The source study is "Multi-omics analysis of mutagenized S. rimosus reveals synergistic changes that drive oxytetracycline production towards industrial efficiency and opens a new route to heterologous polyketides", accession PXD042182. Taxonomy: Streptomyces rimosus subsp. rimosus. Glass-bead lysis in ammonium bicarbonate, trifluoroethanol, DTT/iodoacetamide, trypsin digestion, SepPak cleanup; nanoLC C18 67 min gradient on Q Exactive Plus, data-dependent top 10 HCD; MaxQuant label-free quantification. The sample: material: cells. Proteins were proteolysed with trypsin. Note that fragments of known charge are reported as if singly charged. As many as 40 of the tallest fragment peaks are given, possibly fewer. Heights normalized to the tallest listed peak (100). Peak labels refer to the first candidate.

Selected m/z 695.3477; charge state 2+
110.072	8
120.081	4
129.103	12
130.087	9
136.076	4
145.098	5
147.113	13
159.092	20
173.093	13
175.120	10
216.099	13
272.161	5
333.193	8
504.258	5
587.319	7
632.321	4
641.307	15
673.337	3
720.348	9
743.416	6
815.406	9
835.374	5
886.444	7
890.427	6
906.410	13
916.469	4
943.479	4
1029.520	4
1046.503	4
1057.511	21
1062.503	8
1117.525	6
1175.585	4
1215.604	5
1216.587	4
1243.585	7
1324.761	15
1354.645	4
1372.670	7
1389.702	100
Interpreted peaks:
- 147.113: y1
- 333.193: y2
- 504.258: y4
- 916.469: y8
- 587.319: y10++
- 815.406: b7
- 886.444: b8
- 943.479: b9
- 1057.511: b10
- 1243.585: b11
- 129.103: y1-H2O
- 130.087: y1-NH3
- 1029.520: a10
- 1215.604: a11
- 1389.702: parent
- 159.092: immonium W
Match: TDRTPLMAGNWK, 0.99
Chemical formula: C60H96N18O18S | Explained intensity: 57% | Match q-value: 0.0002 | Protein: Triosephosphate isomerase (tpiA2, A0ABY3ZA78) | Residues: 2-13 | Protein's organism: Streptomyces rimosus | Order taken from the database: T1-D2, R3-T4, P5-M7